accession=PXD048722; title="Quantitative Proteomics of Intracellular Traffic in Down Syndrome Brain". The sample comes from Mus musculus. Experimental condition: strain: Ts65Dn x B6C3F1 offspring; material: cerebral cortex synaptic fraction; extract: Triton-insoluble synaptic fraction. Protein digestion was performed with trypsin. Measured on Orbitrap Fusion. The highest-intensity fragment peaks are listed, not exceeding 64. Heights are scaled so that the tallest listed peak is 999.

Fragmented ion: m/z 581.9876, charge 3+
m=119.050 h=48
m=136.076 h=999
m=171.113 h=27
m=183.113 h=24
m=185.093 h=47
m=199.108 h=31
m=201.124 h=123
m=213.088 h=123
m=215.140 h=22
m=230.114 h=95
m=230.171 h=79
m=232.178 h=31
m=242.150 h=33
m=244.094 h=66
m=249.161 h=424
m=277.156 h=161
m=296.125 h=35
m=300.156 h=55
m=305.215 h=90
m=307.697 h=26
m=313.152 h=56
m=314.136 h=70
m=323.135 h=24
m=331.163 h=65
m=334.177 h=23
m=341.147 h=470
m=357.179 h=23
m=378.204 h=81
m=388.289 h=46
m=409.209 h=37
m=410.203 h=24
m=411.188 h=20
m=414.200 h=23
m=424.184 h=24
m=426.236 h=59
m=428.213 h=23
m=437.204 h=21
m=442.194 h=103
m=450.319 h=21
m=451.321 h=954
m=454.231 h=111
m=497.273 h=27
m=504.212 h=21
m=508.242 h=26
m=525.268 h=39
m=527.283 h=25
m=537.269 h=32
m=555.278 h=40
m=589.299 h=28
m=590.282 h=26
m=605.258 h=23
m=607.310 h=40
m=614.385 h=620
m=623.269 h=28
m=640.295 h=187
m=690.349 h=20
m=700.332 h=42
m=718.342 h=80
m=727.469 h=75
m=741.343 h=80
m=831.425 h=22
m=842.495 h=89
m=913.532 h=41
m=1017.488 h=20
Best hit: YITPDQLADLYK[+304.2071], very high, 99%
Modified residues: a TMTpro tag on K12 | Elemental formula: C75[13C]7H127N15[15N]2O24 | Theoretical neutral mass: 1742.9415 Da | Precursor error: -0.3 ppm | Cleavages seen: 9 of 11 | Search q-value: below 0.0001 | Source protein: Alpha-enolase (Eno1, P17182) | Position in protein: 270-281 | Organism: Mus musculus | Order taken from the database: Y1-I2, P4-D5
Fragment matches:
  136.076 imm(Y)
  171.113 internal-TP-CO
  185.093 internal-PD-CO
  199.108 internal-TP
  213.088 internal-PD
  215.140 internal-IT
  242.150 internal-QL
  244.094 internal-DQ
  249.161 a2
  277.156 b2
  296.125 internal-TPD-H2O
  300.156 internal-LAD
  305.215 whole tag
  307.697 y2²⁺
  314.136 internal-TPD
  341.147 internal-PDQ
  357.179 internal-DQL
  378.204 b3
  428.213 internal-DQLA
  442.194 internal-TPDQ
  451.321 y1
  454.231 internal-PDQL
  525.268 internal-PDQLA
  590.282 b5
  614.385 y2
  640.295 internal-PDQLAD
  690.349 a6
  700.332 b6-H2O
  718.342 b6
  727.469 y3
  831.425 b7
  842.495 y4
  913.532 y5
  1017.488 b9